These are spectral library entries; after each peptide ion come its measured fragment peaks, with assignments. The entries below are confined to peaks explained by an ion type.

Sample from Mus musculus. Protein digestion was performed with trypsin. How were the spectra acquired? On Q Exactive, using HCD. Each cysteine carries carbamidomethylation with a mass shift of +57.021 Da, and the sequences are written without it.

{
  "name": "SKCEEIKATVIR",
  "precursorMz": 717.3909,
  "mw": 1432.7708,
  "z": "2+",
  "x": [112.087, 133.042, 158.092, 175.118, 198.123, 199.107, 216.133, 262.084, 271.175, 288.202, 290.079, 358.153, 376.164, 387.270, 419.122, 487.195, 488.318, 505.206, 532.206, 559.355, 600.822, 609.828, 616.236, 634.248, 670.421, 673.875, 687.449, 708.392, 719.336, 729.320, 747.331, 800.533, 875.425, 929.574, 946.464, 1040.602, 1058.617, 1146.577, 1200.639, 1201.627, 1218.649, 1259.664],
  "height": [4, 8, 4, 48, 9, 5, 40, 6, 4, 9, 19, 7, 28, 7, 34, 4, 22, 9, 10, 52, 9, 100, 6, 15, 3, 20, 75, 14, 5, 4, 15, 50, 6, 48, 4, 5, 59, 4, 4, 7, 71, 5],
  "ion": ["imm R-NH3", "imm C(cam)", "y1-NH3", "y1", "b2-H2O", "b2-NH3", "b2", "int CE-CO", "y2-NH3", "y2", "int CE", "b3-H2O", "b3", "y3", "int CEE", "b4-H2O", "y4", "b4", "int CEEI", "y5", "y10-H2O^2", "y10^2", "b5-H2O", "b5", "y6-NH3", "y11^2", "y6", "precursor-H2O^2", "a6", "b6-H2O", "b6", "y7", "b7", "y8", "b8", "y9-H2O", "y9", "b10", "y10-H2O", "y10-NH3", "y10", "b11"]
}
Probability: 0.99